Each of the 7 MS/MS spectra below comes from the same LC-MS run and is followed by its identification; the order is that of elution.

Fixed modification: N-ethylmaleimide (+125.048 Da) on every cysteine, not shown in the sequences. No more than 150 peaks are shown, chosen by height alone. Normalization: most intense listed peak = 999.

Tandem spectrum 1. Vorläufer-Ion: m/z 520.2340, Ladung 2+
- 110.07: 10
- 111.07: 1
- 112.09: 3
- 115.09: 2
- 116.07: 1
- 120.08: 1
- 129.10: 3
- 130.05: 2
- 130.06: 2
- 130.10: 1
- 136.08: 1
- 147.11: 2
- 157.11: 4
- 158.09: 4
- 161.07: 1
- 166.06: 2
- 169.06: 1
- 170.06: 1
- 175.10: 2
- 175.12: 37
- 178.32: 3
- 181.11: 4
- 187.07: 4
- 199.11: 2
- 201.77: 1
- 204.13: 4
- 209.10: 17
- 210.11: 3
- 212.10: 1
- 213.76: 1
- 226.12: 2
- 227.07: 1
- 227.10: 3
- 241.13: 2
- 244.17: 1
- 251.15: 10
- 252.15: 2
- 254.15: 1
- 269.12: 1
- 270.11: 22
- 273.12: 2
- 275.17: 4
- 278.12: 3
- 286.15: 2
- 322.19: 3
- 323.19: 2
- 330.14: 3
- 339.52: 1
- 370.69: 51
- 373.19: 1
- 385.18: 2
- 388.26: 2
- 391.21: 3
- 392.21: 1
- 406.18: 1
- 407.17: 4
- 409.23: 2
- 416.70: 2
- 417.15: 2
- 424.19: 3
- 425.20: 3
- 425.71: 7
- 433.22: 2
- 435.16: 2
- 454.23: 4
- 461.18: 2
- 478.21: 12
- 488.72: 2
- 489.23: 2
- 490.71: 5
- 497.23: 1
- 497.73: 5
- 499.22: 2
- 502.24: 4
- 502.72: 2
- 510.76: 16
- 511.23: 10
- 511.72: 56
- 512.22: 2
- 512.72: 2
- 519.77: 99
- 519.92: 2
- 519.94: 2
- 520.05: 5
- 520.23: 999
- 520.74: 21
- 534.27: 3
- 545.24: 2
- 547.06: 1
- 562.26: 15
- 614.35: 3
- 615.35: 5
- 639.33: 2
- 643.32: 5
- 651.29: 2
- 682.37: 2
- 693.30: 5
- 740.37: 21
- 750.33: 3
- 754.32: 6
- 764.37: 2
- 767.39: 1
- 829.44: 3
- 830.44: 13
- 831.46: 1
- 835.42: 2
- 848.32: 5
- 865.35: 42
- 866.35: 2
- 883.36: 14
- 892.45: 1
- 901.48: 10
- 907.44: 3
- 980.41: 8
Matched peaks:
y1	175.12
y4	478.21
y6	754.32
y7	883.36
b2	286.15
b3	433.22
b4	562.26
b5	693.30
b6	750.33
b7	865.35
y1-H2O	157.11
y1-NH3	158.09
y2-NH3	273.12
y3-NH3	330.14
y4-NH3	461.18
b2-NH3	269.12
b4-NH3	545.24
b7-NH3	848.32
a4	534.27
prec-H2O 2+	511.23
prec-NH3 2+	511.72
prec 2+	520.23
imm R-NH3	112.09
imm F	120.08
prec-NH3 2+ isotope	512.22
prec-NH3 2+ 2nd isotope	512.72
prec 2+ isotope	520.74
b7 isotope	866.35
Interpretation: REFEMGDR
Estimated confidence: high, 99%
Mods: none | Calculated monoisotopic mass: 1038.4553 Da | Species: Rhodotorula toruloides | Precursor neutral mass: 1038.453 Da

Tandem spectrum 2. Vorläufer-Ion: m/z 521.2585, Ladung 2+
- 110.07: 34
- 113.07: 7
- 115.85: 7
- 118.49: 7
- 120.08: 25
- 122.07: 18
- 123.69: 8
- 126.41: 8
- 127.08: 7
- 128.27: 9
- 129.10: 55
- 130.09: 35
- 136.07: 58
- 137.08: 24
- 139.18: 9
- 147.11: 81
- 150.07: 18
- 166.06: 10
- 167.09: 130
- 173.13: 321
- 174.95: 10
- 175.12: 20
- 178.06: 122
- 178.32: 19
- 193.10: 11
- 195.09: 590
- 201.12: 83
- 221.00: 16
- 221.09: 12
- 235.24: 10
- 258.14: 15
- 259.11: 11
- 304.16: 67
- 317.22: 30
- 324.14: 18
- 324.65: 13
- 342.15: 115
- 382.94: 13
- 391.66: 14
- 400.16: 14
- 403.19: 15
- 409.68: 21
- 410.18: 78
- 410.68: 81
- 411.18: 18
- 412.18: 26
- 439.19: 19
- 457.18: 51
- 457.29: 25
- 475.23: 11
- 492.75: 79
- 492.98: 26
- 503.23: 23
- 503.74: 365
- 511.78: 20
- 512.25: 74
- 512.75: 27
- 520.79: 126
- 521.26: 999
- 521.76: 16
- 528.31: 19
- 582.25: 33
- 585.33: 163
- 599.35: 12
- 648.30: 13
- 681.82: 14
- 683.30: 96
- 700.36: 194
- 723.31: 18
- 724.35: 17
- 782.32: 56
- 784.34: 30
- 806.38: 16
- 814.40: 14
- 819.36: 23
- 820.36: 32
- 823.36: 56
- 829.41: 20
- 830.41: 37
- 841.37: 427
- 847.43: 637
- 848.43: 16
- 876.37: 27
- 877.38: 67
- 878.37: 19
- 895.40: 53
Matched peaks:
y1	147.11
y3	317.22
y5	528.31
y6	585.33
y7	700.36
y8	847.43
y9 2+	492.75
b2	195.09
b3	342.15
b4	457.18
b8	782.32
b8 2+	391.66
b9	895.40
y1-H2O	129.10
y1-NH3	130.09
y8-H2O	829.41
y8-NH3	830.41
b3-H2O	324.14
a2	167.09
prec 2+	521.26
internal HFD	400.16
imm H	110.07
imm F	120.08
prec 2+ isotope	521.76
y8 isotope	848.43
Interpretation: GHFDGPNGLK
Estimated confidence: high, 99%
Mods: none | Calculated monoisotopic mass: 1040.5039 Da | Precursor neutral mass: 1040.502 Da

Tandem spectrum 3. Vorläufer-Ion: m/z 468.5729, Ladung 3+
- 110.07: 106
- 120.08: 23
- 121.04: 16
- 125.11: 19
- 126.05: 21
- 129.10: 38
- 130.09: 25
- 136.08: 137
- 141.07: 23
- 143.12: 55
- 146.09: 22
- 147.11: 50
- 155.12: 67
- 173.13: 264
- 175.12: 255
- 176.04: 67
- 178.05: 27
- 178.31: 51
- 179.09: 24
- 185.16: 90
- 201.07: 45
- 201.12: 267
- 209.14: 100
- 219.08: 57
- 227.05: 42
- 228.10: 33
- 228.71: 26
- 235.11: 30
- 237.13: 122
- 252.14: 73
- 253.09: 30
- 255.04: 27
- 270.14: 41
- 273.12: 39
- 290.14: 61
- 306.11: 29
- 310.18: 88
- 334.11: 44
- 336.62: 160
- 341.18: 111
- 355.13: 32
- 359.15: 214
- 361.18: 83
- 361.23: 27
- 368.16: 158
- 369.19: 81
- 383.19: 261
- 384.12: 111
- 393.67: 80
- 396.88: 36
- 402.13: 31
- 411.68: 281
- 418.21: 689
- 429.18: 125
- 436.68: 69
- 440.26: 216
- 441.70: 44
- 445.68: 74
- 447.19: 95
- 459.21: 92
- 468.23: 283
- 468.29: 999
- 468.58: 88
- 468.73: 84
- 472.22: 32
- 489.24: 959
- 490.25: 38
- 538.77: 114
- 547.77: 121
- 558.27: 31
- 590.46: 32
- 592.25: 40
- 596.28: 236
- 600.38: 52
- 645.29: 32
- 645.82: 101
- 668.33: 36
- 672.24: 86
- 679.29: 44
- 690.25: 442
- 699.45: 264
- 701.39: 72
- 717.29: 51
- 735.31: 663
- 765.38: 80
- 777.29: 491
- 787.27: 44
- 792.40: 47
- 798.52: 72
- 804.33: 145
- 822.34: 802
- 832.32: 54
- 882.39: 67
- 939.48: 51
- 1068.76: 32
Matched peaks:
y1	147.11
y2	310.18
y6	792.40
y7	939.48
y8 2+	538.77
y9 2+	596.28
y10 2+	645.82
b9 2+	547.77
y1-H2O	129.10
y1-NH3	130.09
a2	185.16
imm H	110.07
imm F	120.08
imm Y	136.08
Interpretation: LVDHFNRPDYK
Estimated confidence: fairly high, 90%
Mods: none | Calculated monoisotopic mass: 1402.6993 Da | Species: Rhodotorula toruloides | Precursor neutral mass: 1402.697 Da

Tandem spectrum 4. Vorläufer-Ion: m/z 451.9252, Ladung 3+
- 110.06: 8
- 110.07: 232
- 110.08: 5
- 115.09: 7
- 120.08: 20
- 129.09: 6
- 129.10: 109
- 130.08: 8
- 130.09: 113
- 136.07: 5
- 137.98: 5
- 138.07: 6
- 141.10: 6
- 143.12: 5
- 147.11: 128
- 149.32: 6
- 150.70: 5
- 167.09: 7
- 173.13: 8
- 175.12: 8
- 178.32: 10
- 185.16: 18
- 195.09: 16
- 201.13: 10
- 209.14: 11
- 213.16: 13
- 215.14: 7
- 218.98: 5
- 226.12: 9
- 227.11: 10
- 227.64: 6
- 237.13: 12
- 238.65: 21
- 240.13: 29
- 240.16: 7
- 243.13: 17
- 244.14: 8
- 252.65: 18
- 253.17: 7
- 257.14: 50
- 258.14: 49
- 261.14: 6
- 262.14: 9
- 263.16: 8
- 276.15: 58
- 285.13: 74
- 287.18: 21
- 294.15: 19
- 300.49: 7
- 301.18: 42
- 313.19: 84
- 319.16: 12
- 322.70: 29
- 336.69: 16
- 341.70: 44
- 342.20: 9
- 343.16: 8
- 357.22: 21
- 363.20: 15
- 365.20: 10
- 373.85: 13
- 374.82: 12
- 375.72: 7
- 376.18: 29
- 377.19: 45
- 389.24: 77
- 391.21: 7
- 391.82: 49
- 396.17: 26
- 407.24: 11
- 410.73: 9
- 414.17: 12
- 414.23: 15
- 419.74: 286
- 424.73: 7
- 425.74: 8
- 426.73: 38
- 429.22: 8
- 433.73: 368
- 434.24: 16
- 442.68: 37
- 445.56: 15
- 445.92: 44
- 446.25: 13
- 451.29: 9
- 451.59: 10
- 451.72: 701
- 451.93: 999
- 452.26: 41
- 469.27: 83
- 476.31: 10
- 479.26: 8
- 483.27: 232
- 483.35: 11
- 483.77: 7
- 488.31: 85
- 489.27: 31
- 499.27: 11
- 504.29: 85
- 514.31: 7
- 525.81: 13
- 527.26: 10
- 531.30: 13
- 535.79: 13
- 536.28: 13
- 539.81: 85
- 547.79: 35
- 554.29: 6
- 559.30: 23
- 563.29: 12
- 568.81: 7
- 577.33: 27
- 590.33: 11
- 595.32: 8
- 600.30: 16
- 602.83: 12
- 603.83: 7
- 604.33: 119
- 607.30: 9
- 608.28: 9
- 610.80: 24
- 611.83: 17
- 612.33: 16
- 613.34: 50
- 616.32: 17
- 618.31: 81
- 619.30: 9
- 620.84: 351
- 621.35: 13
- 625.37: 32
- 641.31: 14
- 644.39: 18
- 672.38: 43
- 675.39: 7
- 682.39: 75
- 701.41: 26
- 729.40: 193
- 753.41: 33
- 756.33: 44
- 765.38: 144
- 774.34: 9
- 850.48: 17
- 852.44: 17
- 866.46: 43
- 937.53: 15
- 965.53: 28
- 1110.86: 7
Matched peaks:
y1	147.11
y2	276.15
y3	389.24
y4	488.31
y5	625.37
y5 2+	313.19
y6	682.39
y6 2+	341.70
y8	850.48
y8 2+	425.74
y9 2+	499.27
y10 2+	577.33
y11 2+	620.84
y11 3+	414.23
b2	201.13
b3	357.22
b4	504.29
b4 2+	252.65
b5 2+	301.18
b6	672.38
b6 2+	336.69
b7	729.40
b8	866.46
b8 2+	433.73
b9	965.53
b9 2+	483.27
b10 2+	539.81
b11 2+	604.33
y1-H2O	129.10
y1-NH3	130.09
y2-H2O	258.14
y10-NH3 2+	568.81
y11-H2O 2+	611.83
b8-H2O 2+	424.73
b11-H2O 2+	595.32
a2	173.13
a6	644.39
a7	701.41
a9	937.53
prec-H2O 3+	445.92
prec 3+	451.93
internal GH-CO	167.09
internal VI-CO	185.16
internal GH	195.09
internal HV-CO	209.14
internal VI	213.16
internal IE-CO	215.14
internal PAG	226.12
internal HV	237.13
internal IE	243.13
internal SR	244.14
internal GHV	294.15
internal VIE	342.20
internal SRF	391.21
internal GHVI	407.24
internal HVIE	479.26
imm H	110.07
imm F	120.08
b8 2+ isotope	434.24
prec 3+ isotope	452.26
b9 2+ isotope	483.77
y11-H2O 2+ isotope	612.33
y11 2+ isotope	621.35
Interpretation: ISRFPAGHVIEK
Estimated confidence: high, 99%
Mods: none | Calculated monoisotopic mass: 1352.7565 Da | Precursor neutral mass: 1352.754 Da

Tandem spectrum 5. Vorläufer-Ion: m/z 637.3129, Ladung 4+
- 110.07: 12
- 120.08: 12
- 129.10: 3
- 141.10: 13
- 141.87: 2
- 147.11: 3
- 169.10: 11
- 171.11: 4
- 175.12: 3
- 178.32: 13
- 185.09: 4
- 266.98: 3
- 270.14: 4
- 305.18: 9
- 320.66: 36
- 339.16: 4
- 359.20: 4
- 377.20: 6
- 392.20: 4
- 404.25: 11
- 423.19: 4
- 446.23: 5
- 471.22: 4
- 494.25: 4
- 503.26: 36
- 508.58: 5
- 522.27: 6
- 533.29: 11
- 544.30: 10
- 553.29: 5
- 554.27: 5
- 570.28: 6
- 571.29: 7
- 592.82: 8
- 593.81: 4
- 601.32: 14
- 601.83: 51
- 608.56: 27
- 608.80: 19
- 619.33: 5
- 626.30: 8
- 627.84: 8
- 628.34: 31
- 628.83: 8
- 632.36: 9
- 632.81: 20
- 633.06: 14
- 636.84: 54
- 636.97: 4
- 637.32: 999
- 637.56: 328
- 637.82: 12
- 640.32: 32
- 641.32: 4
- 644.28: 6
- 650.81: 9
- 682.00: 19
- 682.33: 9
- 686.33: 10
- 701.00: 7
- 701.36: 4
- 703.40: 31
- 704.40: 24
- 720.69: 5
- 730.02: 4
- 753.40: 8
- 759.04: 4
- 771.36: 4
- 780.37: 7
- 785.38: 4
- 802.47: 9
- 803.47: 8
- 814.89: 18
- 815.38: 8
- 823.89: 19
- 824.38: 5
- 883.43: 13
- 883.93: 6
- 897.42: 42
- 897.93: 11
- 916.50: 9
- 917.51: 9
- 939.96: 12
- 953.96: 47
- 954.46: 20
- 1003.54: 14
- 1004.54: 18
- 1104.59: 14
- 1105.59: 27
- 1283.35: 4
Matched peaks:
y1	175.12
y3	359.20
y4	446.23
y5	503.26
y6	640.32
y6 2+	320.66
y7	753.40
y7 2+	377.20
y9 2+	494.25
y21 3+	720.69
y22 3+	759.04
y23 4+	608.56
b7 2+	423.19
b12 2+	650.81
b13 2+	686.33
b15 2+	780.37
b16 2+	823.89
b17 2+	897.42
b18 2+	953.96
b19 3+	682.00
b20 3+	701.00
b21 3+	730.02
y8-NH3	883.43
b15-H2O 2+	771.36
b16-H2O 2+	814.89
prec-H2O 4+	632.81
prec-NH3 4+	633.06
internal PS	185.09
imm H	110.07
imm F	120.08
y23 4+ isotope	608.80
b19 3+ isotope	682.33
b16-H2O 2+ isotope	815.38
b16 2+ isotope	824.38
b17 2+ isotope	897.93
b18 2+ isotope	954.46
Interpretation: DRDQSSRPSSAIATSSFLHGSPSR
Estimated confidence: high, 99%
Mods: none | Calculated monoisotopic mass: 2545.2269 Da | Precursor neutral mass: 2545.222 Da
Further peaks fit a co-eluting peptide: APTSNVAVEVGTK [z=2] - y1 147.11, b2 169.10, b3 270.14, y3 305.18, y4 404.25, b5 471.22, y5 533.29, b6 570.28, y6 632.36, b7 641.32, y7 703.40, y9 916.50, y10 1003.54, y11 1104.59

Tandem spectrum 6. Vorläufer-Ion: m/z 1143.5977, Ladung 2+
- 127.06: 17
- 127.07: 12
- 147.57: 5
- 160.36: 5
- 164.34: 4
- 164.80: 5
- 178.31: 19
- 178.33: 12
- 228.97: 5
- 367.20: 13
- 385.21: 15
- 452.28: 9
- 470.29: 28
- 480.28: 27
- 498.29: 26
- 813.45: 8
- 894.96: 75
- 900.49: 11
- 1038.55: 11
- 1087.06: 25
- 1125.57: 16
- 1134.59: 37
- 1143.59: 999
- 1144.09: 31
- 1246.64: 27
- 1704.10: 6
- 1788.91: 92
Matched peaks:
y8	813.45
y9	900.49
y13	1246.64
y19	1788.91
y19 2+	894.96
y22 2+	1038.55
y23 2+	1087.06
b4	385.21
b5	498.29
b4-H2O	367.20
b5-H2O	480.28
a5	470.29
prec-H2O 2+	1134.59
prec 2+	1143.59
prec 2+ isotope	1144.09
Interpretation: LPSSIPSSSAISTSASPSRPAASK
Estimated confidence: fairly high, 90%
Mods: none | Calculated monoisotopic mass: 2285.1863 Da | Species: Rhodotorula toruloides | Precursor neutral mass: 2285.181 Da

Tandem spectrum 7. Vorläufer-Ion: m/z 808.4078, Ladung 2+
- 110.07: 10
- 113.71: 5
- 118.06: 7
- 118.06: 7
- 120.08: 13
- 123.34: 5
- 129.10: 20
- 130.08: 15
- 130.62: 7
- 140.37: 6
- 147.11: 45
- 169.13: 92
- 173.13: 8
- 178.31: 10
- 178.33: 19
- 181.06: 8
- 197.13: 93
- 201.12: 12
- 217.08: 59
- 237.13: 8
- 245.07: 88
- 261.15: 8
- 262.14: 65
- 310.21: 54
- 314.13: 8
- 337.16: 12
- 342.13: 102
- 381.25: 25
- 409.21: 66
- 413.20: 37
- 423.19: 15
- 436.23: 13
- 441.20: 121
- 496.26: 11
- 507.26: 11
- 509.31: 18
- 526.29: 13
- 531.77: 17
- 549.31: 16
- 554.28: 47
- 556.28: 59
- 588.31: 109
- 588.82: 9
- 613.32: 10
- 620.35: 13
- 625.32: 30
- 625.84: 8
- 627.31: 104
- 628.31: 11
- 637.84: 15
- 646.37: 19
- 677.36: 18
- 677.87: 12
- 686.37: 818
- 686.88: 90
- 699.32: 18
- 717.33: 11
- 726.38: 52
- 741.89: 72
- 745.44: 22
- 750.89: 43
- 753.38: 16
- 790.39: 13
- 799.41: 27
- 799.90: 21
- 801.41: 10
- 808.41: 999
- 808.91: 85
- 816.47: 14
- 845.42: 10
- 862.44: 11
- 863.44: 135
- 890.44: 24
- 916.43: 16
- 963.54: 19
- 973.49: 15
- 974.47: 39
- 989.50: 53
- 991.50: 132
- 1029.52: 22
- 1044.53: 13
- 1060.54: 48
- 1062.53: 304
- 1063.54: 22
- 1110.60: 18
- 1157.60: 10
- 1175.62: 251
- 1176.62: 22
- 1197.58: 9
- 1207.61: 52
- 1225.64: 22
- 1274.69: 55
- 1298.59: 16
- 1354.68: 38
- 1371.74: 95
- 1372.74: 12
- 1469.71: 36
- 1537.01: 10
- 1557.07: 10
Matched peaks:
y1	147.11
y2	262.14
y3	409.21
y4	556.28
y5	627.31
y6	726.38
y7	863.44
y8	991.50
y8 2+	496.26
y9	1062.53
y9 2+	531.77
y10	1175.62
y10 2+	588.31
y11	1274.69
y11 2+	637.84
y12	1371.74
y12 2+	686.37
y13 2+	750.89
b2	245.07
b3	342.13
b4	441.20
b5	554.28
b6	625.32
b7	753.38
b8	890.44
b9	989.50
b10	1060.54
b11	1207.61
b12	1354.68
b13	1469.71
y1-H2O	129.10
y1-NH3	130.08
y7-H2O	845.42
y8-H2O	973.49
y8-NH3	974.47
y9-H2O	1044.53
y10-H2O	1157.60
y12-H2O 2+	677.36
y13-H2O 2+	741.89
b4-H2O	423.19
a2	217.08
a3	314.13
a4	413.20
a5	526.29
a8	862.44
prec-H2O 2+	799.41
prec-NH3 2+	799.90
prec 2+	808.41
internal PV-CO	169.13
internal PV	197.13
internal HV	237.13
internal PVL	310.21
internal AQH	337.16
internal PVLA	381.25
internal AQHV	436.23
internal PVLAQ	509.31
imm H	110.07
imm F	120.08
y5 isotope	628.31
y12-H2O 2+ isotope	677.87
y12 2+ isotope	686.88
prec 2+ isotope	808.91
y9 isotope	1063.54
y10 isotope	1176.62
y12 isotope	1372.74
Interpretation: DEPVLAQHVAFFDK
Estimated confidence: high, 99%
Mods: none | Calculated monoisotopic mass: 1614.8042 Da | Precursor neutral mass: 1614.801 Da

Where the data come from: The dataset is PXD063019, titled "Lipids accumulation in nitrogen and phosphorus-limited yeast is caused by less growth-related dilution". Species listed for the study: Yarrowia lipolytica and Rhodotorula toruloides. The sample: strain: IFO0880; material: cells; method: label-free data-dependent acquisition, Orbitrap Fusion Lumos. The sample was digested using trypsin. Spectra were acquired by HCD fragmentation.